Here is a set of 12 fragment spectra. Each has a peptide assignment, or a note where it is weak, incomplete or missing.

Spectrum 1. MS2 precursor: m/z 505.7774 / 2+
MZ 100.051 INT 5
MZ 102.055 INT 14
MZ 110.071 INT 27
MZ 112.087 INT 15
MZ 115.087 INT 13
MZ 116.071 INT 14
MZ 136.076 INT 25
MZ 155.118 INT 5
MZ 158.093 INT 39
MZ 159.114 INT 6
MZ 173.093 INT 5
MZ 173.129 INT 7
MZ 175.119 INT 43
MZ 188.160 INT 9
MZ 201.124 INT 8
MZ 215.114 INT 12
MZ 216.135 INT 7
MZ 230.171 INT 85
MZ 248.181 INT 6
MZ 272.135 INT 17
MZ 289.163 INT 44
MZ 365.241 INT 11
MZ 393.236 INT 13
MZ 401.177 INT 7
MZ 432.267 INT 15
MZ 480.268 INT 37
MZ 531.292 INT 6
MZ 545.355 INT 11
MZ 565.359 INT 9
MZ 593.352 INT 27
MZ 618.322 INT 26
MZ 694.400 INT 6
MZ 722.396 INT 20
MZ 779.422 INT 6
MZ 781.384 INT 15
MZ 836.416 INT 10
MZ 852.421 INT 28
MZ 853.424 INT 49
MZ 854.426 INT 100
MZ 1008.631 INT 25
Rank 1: [TMT6plex]-YSLEGGR
Estimated confidence: likely
Neutral mass: 1009.540 Da
Labelled peaks: 102.055 -> E immonium; 112.087 -> R-NH3 immonium; 136.076 -> Y immonium; 158.093 -> y1-NH3+; 173.129 -> int SL-CO; 175.119 -> y1+; 201.124 -> int SL; 215.114 -> y2-NH3+; 230.171 -> tag ion; 272.135 -> y3-NH3+; 289.163 -> y3+; 365.241 -> a1+; 393.236 -> b1+; 401.177 -> y4-NH3+; 480.268 -> b2+; 531.292 -> y5+; 565.359 -> a3+; 593.352 -> b3+; 618.322 -> y6+; 694.400 -> a4+; 722.396 -> b4+; 779.422 -> b5+

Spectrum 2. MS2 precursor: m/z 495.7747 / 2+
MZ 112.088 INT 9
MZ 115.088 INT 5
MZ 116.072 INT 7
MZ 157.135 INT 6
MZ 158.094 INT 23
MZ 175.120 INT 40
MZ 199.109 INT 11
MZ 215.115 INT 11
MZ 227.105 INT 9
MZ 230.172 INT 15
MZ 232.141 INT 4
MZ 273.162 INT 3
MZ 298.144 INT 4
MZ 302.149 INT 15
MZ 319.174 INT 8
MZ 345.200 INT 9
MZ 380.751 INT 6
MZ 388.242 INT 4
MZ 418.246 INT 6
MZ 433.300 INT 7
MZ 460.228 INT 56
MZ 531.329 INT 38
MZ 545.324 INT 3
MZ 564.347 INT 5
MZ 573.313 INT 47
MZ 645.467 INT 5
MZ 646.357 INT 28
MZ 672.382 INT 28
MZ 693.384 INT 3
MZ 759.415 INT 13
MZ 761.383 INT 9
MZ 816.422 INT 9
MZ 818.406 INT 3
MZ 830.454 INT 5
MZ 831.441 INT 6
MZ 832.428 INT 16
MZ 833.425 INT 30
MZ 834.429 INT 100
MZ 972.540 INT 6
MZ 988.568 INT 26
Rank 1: [TMT6plex]-DDIVSGR
Estimated confidence: very likely
Precursor mass error: +0.4 ppm | Neutral mass: 989.535 Da
Labelled peaks: 112.088 -> R-NH3 immonium; 158.094 -> y1-NH3+; 175.120 -> y1+; 215.115 -> y2-NH3+; 230.172 -> tag ion; 232.141 -> y2+; 302.149 -> y3-NH3+; 319.174 -> y3+; 345.200 -> b1+; 418.246 -> y4+; 460.228 -> b2+; 531.329 -> y5+; 573.313 -> b3+; 646.357 -> y6+; 672.382 -> b4+; 759.415 -> b5+

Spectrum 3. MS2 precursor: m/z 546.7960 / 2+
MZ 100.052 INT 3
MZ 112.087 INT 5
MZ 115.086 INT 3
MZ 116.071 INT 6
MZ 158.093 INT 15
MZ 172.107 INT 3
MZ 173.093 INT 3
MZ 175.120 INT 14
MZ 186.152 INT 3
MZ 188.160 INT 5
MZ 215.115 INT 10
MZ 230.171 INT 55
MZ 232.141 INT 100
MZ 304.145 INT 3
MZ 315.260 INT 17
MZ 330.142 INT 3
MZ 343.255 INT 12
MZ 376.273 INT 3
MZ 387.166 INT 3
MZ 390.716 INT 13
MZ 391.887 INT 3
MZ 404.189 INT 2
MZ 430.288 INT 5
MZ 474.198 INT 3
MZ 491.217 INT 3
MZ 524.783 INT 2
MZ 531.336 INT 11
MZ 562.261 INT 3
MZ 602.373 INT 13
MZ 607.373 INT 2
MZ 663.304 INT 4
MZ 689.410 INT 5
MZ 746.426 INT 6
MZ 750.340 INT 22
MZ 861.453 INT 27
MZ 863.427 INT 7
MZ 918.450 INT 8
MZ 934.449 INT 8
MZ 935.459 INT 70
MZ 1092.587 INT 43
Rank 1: [TMT6plex]-ISTASGDGR
Estimated confidence: near certain
Precursor mass error: +0.1 ppm | Protein's organism: Mus musculus | Neutral mass: 1091.577 Da
Labelled peaks: 112.087 -> R-NH3 immonium; 158.093 -> y1-NH3+; 173.093 -> int TA; 175.120 -> y1+; 215.115 -> y2-NH3+; 230.171 -> tag ion; 232.141 -> y2+; 315.260 -> a1+; 330.142 -> y3-NH3+; 343.255 -> b1+; 387.166 -> y4-NH3+; 404.189 -> y4+; 430.288 -> b2+; 474.198 -> y5-NH3+; 491.217 -> y5+; 531.336 -> b3+; 562.261 -> y6+; 602.373 -> b4+; 663.304 -> y7+; 689.410 -> b5+; 746.426 -> b6+; 750.340 -> y8+; 861.453 -> b7+; 1092.587 -> p+

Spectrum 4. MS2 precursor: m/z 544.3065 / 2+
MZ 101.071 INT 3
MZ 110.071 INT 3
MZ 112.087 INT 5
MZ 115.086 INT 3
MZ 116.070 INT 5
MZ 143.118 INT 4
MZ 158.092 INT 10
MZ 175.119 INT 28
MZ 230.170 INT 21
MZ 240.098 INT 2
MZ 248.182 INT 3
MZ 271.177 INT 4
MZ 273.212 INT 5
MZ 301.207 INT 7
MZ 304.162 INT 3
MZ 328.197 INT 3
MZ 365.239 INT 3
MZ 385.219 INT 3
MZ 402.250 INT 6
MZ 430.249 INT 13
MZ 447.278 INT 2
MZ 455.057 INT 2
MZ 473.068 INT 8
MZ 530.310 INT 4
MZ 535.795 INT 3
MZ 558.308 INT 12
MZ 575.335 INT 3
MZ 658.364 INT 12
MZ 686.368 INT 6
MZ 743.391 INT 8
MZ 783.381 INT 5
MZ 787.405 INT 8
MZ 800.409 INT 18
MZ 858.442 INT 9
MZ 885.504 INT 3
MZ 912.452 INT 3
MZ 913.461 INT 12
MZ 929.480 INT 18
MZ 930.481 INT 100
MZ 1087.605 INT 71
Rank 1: [TMT6plex]-AEQQGGLR
Estimated confidence: very likely
Precursor mass error: -0.0 ppm | Protein's organism: Mus musculus | Neutral mass: 1086.598 Da
Labelled peaks: 101.071 -> Q immonium; 112.087 -> R-NH3 immonium; 158.092 -> y1-NH3+; 175.119 -> y1+; 230.170 -> tag ion; 271.177 -> y2-NH3+; 273.212 -> a1+; 301.207 -> b1+; 328.197 -> y3-NH3+; 385.219 -> y4-NH3+; 402.250 -> y4+; 430.249 -> b2+; 530.310 -> y5+; 535.795 -> p-NH3++; 558.308 -> b3+; 658.364 -> y6+; 686.368 -> b4+; 743.391 -> b5+; 783.381 -> b6-NH3+; 787.405 -> y7+; 800.409 -> b6+; 1087.605 -> p+

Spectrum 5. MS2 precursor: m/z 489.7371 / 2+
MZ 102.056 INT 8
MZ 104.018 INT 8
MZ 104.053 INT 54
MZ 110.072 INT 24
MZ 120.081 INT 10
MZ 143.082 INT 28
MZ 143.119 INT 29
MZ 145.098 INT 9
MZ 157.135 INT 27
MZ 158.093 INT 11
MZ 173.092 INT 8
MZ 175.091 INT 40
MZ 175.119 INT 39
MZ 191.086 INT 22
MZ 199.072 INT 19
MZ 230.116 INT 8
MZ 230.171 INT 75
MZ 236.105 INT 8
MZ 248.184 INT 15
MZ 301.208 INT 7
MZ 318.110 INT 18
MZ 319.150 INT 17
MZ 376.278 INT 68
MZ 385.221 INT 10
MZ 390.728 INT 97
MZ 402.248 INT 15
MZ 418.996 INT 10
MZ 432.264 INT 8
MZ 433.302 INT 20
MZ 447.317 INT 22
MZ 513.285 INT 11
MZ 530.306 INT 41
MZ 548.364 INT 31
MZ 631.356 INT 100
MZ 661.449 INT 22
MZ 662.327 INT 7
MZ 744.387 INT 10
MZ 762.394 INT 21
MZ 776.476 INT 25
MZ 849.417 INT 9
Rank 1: [Acetyl]-SSMTQNLR
Estimated confidence: near certain
Precursor mass error: -0.4 ppm | Protein's organism: Mus musculus | Neutral mass: 977.460 Da
Labelled peaks: 102.056 -> a1+; 104.053 -> M immonium; 158.093 -> y1-NH3+; 175.119 -> y1+; 199.072 -> b2-H2O+; 385.221 -> y3-NH3+; 402.248 -> y3+; 530.306 -> y4+; 631.356 -> y5+; 744.387 -> y6-H2O+; 762.394 -> y6+

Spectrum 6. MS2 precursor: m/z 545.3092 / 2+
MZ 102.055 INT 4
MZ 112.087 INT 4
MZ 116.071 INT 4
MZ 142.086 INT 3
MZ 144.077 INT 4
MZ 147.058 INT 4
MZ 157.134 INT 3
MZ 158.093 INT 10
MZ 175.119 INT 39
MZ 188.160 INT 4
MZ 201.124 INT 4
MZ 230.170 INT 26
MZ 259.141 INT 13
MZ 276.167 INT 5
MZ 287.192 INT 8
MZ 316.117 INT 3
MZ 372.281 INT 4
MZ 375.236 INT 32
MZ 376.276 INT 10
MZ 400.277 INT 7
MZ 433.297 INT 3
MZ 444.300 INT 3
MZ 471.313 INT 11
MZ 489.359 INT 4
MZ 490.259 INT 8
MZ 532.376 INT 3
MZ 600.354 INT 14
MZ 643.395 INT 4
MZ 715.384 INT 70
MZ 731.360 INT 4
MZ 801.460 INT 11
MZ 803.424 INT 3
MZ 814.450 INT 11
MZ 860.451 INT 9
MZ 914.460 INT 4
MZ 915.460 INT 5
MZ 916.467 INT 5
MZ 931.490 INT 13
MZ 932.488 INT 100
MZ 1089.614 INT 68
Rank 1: [TMT6plex]-GLAEDVTR
Estimated confidence: very likely
Precursor mass error: +0.9 ppm | Protein's organism: Mus musculus | Neutral mass: 1088.604 Da
Labelled peaks: 102.055 -> E immonium; 112.087 -> R-NH3 immonium; 158.093 -> y1-NH3+; 175.119 -> y1+; 201.124 -> int VT; 230.170 -> tag ion; 259.141 -> y2-NH3+; 276.167 -> y2+; 287.192 -> b1+; 372.281 -> a2+; 375.236 -> y3+; 400.277 -> b2+; 471.313 -> b3+; 490.259 -> y4+; 600.354 -> b4+; 715.384 -> b5+; 803.424 -> y7+; 814.450 -> b6+; 1089.614 -> p+

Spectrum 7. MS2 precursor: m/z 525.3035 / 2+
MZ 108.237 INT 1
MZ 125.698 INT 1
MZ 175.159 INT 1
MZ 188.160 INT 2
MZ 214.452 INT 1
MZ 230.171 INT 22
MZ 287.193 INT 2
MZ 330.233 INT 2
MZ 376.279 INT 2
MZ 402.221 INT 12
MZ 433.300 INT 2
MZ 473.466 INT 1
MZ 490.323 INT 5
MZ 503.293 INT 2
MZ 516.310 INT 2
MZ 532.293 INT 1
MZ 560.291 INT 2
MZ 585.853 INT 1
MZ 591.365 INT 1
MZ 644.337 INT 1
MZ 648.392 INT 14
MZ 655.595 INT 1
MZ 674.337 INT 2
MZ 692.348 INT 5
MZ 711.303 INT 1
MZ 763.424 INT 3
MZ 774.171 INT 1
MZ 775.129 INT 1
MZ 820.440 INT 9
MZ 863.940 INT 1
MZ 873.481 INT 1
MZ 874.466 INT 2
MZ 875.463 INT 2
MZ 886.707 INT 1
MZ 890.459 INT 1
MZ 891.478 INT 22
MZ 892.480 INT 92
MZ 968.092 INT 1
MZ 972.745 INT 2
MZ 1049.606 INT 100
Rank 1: [TMT6plex]-GDGTGGK[TMT6plex]
Estimated confidence: very likely
Precursor mass error: +0.6 ppm | Neutral mass: 1048.592 Da
Labelled peaks: 230.171 -> tag ion; 287.193 -> b1+; 376.279 -> y1+; 402.221 -> b2+; 433.300 -> y2+; 490.323 -> y3+; 532.293 -> a4+; 560.291 -> b4+; 591.365 -> y4+; 648.392 -> y5+; 674.337 -> b6+; 763.424 -> y6+; 1049.606 -> p+

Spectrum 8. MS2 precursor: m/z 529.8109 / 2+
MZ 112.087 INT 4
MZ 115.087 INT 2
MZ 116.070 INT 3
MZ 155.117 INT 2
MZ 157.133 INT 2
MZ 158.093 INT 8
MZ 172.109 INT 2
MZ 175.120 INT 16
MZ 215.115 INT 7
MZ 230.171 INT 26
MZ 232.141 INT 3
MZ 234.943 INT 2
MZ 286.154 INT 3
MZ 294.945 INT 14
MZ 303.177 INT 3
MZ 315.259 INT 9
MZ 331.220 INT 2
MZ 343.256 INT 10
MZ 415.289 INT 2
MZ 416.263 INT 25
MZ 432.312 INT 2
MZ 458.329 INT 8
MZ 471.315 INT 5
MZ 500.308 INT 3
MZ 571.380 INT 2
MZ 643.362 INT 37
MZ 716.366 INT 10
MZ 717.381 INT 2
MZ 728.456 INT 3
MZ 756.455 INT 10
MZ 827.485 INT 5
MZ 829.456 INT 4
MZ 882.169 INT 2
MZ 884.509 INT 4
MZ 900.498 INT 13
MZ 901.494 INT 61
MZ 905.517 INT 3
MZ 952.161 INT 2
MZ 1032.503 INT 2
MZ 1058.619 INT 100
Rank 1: [TMT6plex]-IQGDLAGR
Estimated confidence: very likely
Precursor mass error: -1.0 ppm | Protein's organism: Mus musculus | Neutral mass: 1057.607 Da
Labelled peaks: 112.087 -> R-NH3 immonium; 158.093 -> y1-NH3+; 175.120 -> y1+; 215.115 -> y2-NH3+; 230.171 -> tag ion; 232.141 -> y2+; 286.154 -> y3-NH3+; 303.177 -> y3+; 315.259 -> a1+; 343.256 -> b1+; 416.263 -> y4+; 471.315 -> b2+; 643.362 -> b4+; 716.366 -> y7+; 728.456 -> a5+; 756.455 -> b5+; 827.485 -> b6+; 884.509 -> b7+; 1058.619 -> p+

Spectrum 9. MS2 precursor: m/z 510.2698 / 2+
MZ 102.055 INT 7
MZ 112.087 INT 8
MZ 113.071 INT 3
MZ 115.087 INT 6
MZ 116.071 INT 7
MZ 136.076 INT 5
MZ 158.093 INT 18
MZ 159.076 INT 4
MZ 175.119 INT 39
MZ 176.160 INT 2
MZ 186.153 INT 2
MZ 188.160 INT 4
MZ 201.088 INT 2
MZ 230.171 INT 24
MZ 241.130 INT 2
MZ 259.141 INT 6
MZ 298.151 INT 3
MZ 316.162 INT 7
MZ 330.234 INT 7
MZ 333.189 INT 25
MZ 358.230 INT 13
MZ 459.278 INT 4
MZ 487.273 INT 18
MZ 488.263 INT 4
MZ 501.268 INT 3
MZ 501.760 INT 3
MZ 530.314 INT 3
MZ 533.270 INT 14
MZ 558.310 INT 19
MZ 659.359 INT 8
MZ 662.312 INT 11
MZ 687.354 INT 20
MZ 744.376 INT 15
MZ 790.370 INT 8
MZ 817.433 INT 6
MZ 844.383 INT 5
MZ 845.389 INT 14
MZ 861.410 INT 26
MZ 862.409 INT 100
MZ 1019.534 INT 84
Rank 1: [TMT6plex]-QEAEGTR
Estimated confidence: very likely
Precursor mass error: +0.4 ppm | Protein's organism: Mus musculus | Neutral mass: 1018.525 Da
Labelled peaks: 102.055 -> E immonium; 112.087 -> R-NH3 immonium; 158.093 -> y1-NH3+; 159.076 -> int GT; 175.119 -> y1+; 201.088 -> int EA; 230.171 -> tag ion; 259.141 -> y2-NH3+; 316.162 -> y3-NH3+; 330.234 -> a1+; 333.189 -> y3+; 358.230 -> b1+; 459.278 -> a2+; 487.273 -> b2+; 501.268 -> p-H2O++; 501.760 -> p-NH3++; 530.314 -> a3+; 533.270 -> y5+; 558.310 -> b3+; 659.359 -> a4+; 662.312 -> y6+; 687.354 -> b4+; 744.376 -> b5+; 1019.534 -> p+

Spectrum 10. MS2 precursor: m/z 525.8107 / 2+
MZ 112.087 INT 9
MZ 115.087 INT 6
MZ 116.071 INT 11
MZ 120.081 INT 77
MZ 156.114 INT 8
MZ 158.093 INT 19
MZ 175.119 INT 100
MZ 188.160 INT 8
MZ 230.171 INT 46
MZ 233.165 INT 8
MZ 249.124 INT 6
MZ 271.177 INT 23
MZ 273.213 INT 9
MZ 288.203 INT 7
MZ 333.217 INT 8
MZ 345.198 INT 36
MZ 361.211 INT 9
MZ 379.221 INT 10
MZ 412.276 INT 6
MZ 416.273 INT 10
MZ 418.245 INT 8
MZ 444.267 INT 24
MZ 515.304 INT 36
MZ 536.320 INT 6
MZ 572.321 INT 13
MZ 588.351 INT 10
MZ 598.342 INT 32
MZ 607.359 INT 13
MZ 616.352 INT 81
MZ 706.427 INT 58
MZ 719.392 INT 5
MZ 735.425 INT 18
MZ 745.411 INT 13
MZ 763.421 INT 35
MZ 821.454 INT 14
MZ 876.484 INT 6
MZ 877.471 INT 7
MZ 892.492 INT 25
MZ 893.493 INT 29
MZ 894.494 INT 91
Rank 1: [TMT6plex]-DVATFLR
Estimated confidence: very likely
Precursor mass error: -0.4 ppm | Neutral mass: 1049.607 Da
Labelled peaks: 112.087 -> R-NH3 immonium; 120.081 -> F immonium; 158.093 -> y1-NH3+; 175.119 -> y1+; 230.171 -> tag ion; 249.124 -> int TF; 271.177 -> y2-NH3+; 288.203 -> y2+; 345.198 -> b1+; 416.273 -> a2+; 418.245 -> y3-NH3+; 444.267 -> b2+; 515.304 -> b3+; 536.320 -> y4+; 598.342 -> b4-H2O+; 607.359 -> y5+; 616.352 -> b4+; 706.427 -> y6+; 735.425 -> a5+; 745.411 -> b5-H2O+; 763.421 -> b5+

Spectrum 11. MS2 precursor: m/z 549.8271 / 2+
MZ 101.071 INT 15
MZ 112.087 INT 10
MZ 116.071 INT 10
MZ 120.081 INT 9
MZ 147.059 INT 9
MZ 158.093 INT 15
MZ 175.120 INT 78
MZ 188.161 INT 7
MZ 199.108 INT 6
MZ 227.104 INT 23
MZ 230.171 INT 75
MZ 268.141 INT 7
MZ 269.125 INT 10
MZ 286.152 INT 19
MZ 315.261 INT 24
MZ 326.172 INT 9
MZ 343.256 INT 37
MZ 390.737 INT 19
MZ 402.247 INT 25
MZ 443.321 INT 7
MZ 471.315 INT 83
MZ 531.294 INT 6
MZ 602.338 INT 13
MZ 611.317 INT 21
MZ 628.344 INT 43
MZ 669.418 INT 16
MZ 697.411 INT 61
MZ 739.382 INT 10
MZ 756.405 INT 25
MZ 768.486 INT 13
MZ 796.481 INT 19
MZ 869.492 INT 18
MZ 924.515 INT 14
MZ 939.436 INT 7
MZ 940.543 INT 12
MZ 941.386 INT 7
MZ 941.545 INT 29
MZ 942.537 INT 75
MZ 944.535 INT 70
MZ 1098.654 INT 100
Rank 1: [TMT6plex]-LQPEVQR
Estimated confidence: very likely
Precursor mass error: +0.0 ppm | Protein's organism: Mus musculus | Neutral mass: 1097.640 Da
Labelled peaks: 101.071 -> Q immonium; 112.087 -> R-NH3 immonium; 158.093 -> y1-NH3+; 175.120 -> y1+; 199.108 -> int PE-CO; 227.104 -> int PE; 230.171 -> tag ion; 286.152 -> y2-NH3+; 315.261 -> a1+; 326.172 -> int PEV; 343.256 -> b1+; 402.247 -> y3+; 443.321 -> a2+; 471.315 -> b2+; 531.294 -> y4+; 611.317 -> y5-NH3+; 628.344 -> y5+; 669.418 -> a4+; 697.411 -> b4+; 739.382 -> y6-NH3+; 756.405 -> y6+; 768.486 -> a5+; 796.481 -> b5+; 1098.654 -> p+

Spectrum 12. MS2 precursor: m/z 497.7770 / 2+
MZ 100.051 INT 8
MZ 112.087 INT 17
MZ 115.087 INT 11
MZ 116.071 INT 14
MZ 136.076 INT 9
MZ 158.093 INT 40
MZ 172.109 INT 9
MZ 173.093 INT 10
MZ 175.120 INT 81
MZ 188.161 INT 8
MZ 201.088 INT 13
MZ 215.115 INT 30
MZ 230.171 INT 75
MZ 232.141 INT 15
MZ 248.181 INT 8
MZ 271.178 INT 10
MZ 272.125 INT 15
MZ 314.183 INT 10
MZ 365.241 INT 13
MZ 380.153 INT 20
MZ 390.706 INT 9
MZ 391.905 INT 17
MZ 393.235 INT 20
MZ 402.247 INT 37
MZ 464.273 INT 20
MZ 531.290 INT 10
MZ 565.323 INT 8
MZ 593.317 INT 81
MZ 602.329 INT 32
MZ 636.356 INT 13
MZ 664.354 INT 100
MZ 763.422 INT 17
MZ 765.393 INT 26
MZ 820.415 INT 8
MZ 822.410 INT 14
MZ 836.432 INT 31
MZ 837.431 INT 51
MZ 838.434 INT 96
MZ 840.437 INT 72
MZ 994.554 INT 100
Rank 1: [TMT6plex]-YAEAVGR
Estimated confidence: very likely
Precursor mass error: -5.2 ppm | Protein's organism: Mus musculus | Neutral mass: 993.539 Da
Labelled peaks: 112.087 -> R-NH3 immonium; 136.076 -> Y immonium; 158.093 -> y1-NH3+; 173.093 -> int AE-CO; 175.120 -> y1+; 201.088 -> int AE; 215.115 -> y2-NH3+; 230.171 -> tag ion; 232.141 -> y2+; 272.125 -> int AEA; 314.183 -> y3-NH3+; 365.241 -> a1+; 393.235 -> b1+; 402.247 -> y4+; 464.273 -> b2+; 531.290 -> y5+; 565.323 -> a3+; 593.317 -> b3+; 602.329 -> y6+; 636.356 -> a4+; 664.354 -> b4+; 763.422 -> b5+; 994.554 -> p+

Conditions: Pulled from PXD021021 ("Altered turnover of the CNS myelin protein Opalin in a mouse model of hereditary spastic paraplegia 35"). Species of origin: Mus musculus. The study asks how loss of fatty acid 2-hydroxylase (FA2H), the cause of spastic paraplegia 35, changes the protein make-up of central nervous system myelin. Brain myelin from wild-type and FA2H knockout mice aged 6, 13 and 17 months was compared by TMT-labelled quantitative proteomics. Recorded for this sample: material: brain myelin; mixed conditions: wild type and FA2H knockout at 6, 13 and 17 months. Peptides were produced with trypsin as the protease. Source instrument: LTQ Orbitrap Velos. Multiply charged fragments may be listed at their singly charged m/z, since the data were charge-deconvoluted.